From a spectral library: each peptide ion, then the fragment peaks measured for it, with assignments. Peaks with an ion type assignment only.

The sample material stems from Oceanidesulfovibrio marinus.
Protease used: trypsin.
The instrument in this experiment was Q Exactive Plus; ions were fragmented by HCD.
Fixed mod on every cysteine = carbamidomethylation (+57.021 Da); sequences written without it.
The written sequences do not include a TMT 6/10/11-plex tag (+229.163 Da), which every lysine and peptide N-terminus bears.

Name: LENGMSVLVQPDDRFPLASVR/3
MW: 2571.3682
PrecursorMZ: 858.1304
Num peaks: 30
120.081 7 Imm-F
175.119 71 y1+
230.170 47 cleaved tag
315.258 10 a1+
343.254 22 b1+
472.296 16 b2+
473.285 92 y8++
530.798 100 y9++
586.340 8 b3+
628.326 7 y11-NH3++
636.838 12 y11++
642.394 12 y6+
774.399 8 b5+
789.461 10 y7+
843.427 6 b6-H2O+
852.127 13 precursor-H2O+++
852.459 29 precursor-NH3+++
861.433 11 b6+
960.502 23 b7+
1051.046 10 y19++
1051.550 16 y19++ 13C
1073.587 16 b8+
1106.581 7 b18++
1115.569 14 y20++
1150.104 7 b19++
1172.651 16 b9+
1255.641 19 y11-NH3+
1300.712 10 b10+
1512.788 11 b12+
1627.827 8 b13+
Estimated confidence: high, 99%

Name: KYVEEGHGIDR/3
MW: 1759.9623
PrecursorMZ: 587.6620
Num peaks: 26
110.071 13 Imm-H
112.087 7 Imm-R-NH3
136.076 4 Imm-Y
157.108 5 y1-H2O+
158.092 6 y1-NH3+
175.119 100 y1+
230.170 22 cleaved tag
273.119 4 y2-NH3+
294.217 15 b1++
375.749 14 b2++
425.281 21 b3++
460.251 7 y4+
489.804 14 b4++
554.326 15 b5++
581.657 22 precursor-H2O+++
582.836 11 b6++
597.310 4 y5+
651.368 7 b7++
654.332 14 y6+
679.876 16 b8++
736.421 4 b9++
783.374 10 y7+
793.930 36 b10++
912.415 12 y8+
1011.478 4 y9+
1174.543 4 y10+
Estimated confidence: high, 99%

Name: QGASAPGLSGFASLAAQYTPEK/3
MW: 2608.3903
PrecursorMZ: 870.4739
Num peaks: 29
120.081 28 Imm-F
136.075 4 Imm-Y
200.103 7 internal-AQ
230.170 24 cleaved tag
272.160 6 internal-ASL
292.129 7 internal-QY
301.688 4 y3++
363.165 5 internal-AQY
376.275 31 y1+
486.287 6 b3+
573.319 9 b4+
602.371 100 y3+
626.346 5 b5-H2O+
644.356 67 b5+
703.418 50 y4+
798.430 9 b7+
848.473 7 y5-H2O+
866.481 32 y5+
911.514 21 b8+
977.517 7 y6-NH3+
994.540 12 y6+
998.548 11 b9+
1055.568 16 b10+
1065.576 20 y7+
1136.616 14 y8+
1202.639 7 b11+
1273.673 6 b12+
1342.694 6 b13-H2O+
1360.707 5 b13+
Estimated confidence: high, 99%

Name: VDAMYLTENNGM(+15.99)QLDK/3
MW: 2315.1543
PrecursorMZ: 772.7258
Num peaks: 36
101.071 7 Imm-Q
102.055 9 Imm-E
136.076 36 Imm-Y
226.082 5 internal-EN-H2O
229.093 5 internal-NN
230.170 43 cleaved tag
231.098 8 internal-TE
244.092 6 internal-EN
276.101 6 internal-M(+15.99)Q
329.238 6 b1+
333.122 5 internal-GM(+15.99)Q
345.140 4 internal-TEN
357.720 7 y4-H2O++
376.275 87 y1+
440.244 4 y5++
444.265 12 b2+
491.302 100 y2+
515.302 16 b3+
604.386 61 y3+
618.349 4 a4+
646.343 58 b4+
714.436 7 y4-H2O+
715.421 16 y4-NH3+
732.446 31 y4+
781.406 8 a5+
809.406 63 b5+
815.482 5 y5-CH4SO+
872.502 10 y6-CH4SO+
879.481 5 y5+
922.489 43 b6+
936.501 13 y6+
1005.526 8 b7-H2O+
1023.537 16 b7+
1134.565 6 b8-H2O+
1152.579 14 b8+
1266.626 6 b9+
Estimated confidence: high, 99%